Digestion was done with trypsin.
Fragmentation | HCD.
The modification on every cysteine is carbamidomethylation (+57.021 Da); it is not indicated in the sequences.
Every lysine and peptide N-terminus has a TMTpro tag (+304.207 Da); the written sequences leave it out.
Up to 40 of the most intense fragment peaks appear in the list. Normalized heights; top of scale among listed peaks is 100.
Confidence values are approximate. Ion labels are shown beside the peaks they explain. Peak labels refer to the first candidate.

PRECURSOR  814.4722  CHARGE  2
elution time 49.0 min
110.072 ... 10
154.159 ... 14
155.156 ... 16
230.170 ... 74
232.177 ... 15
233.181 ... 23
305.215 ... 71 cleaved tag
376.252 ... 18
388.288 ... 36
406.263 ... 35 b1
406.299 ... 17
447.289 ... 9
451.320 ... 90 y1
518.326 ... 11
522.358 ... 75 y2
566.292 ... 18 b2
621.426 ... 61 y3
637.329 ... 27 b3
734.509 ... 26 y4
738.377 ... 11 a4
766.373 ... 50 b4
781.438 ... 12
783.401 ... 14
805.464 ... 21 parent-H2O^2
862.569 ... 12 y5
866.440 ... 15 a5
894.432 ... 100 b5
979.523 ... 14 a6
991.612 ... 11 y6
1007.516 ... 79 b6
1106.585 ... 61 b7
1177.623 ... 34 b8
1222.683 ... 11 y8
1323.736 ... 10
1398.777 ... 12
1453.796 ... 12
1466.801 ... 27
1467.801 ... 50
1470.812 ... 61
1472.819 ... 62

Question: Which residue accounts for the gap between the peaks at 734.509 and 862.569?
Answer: Here the gap is 128.060, a match for glutamine (Q) with its residue mass of 128.059.

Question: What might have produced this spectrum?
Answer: TCAEQIVAK (0.99)

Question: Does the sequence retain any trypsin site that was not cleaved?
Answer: No, none.

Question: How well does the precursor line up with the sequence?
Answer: theoretical_mz=814.4703; error=+2.3 ppm.

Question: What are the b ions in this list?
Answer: b1, b2, b3, b4, b5, b6, b7 and b8.

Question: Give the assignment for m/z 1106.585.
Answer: Peak m/z 1106.585 -> b7: the first 7 residues (TCAEQIV), charge 1+.